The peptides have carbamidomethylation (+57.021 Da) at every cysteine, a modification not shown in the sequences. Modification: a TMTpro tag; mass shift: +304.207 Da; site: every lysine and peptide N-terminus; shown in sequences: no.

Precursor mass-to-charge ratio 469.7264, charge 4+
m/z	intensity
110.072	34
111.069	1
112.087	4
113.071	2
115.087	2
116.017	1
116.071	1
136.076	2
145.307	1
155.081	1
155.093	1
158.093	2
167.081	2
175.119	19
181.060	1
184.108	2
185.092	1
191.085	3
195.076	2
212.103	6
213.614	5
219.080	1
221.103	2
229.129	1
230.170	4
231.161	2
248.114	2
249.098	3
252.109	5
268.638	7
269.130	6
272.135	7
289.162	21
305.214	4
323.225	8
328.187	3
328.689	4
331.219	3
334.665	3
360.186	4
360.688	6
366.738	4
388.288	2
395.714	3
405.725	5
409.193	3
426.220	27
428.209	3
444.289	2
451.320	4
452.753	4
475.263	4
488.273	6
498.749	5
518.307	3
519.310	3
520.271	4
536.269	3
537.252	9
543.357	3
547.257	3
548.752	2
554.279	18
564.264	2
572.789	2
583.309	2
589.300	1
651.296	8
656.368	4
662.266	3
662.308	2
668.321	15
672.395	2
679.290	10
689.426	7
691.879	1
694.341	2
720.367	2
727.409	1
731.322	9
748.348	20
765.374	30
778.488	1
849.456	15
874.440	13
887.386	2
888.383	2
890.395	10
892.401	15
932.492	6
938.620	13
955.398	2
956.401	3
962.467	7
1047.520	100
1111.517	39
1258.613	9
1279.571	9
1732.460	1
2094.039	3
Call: RVECM[Oxidation]DPNQHNR 0.99
Elemental formula: C68[13C]7H123N25[15N]2O25S2
Bonds covered: 10 of 11
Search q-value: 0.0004
Residues whose order the peaks leave open: V2-E3
Interpreted peaks: [(110.072, "immonium H"), (112.087, "immonium R-NH3"), (158.093, "y1-NH3"), (175.119, "y1"), (184.108, "int PN-CO"), (212.103, "int PN"), (213.614, "y3 2+"), (231.161, "b1 2+"), (252.109, "int HN"), (269.130, "y4-NH3 2+"), (272.135, "y2-NH3"), (289.162, "y2"), (305.214, "cleaved tag"), (334.665, "y5 2+"), (409.193, "y3-NH3"), (426.220, "y3"), (498.749, "b5 2+"), (536.269, "y4-H2O"), (537.252, "y4-NH3"), (543.357, "b2-NH3"), (547.257, "b6-H2O 2+"), (554.279, "y4"), (651.296, "y5-NH3"), (668.321, "y5"), (672.395, "b3-NH3"), (689.426, "b3"), (748.348, "y6-NH3"), (765.374, "y6"), (849.456, "b4"), (932.492, "b5-CH4SO"), (1047.520, "b6-CH4SO"), (1111.517, "b6"), (1258.613, "b8-CH4SO")]

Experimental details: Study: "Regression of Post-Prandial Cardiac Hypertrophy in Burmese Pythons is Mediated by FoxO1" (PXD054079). This sample is of Python bivittatus origin. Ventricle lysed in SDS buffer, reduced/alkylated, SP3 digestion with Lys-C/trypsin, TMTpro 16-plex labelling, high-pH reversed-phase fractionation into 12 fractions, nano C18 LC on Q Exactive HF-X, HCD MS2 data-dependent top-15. Protease: trypsin. Spectra were acquired on Q Exactive HF-X. Processing: isotope clusters collapsed and converted to charge 1; other peaks left as measured.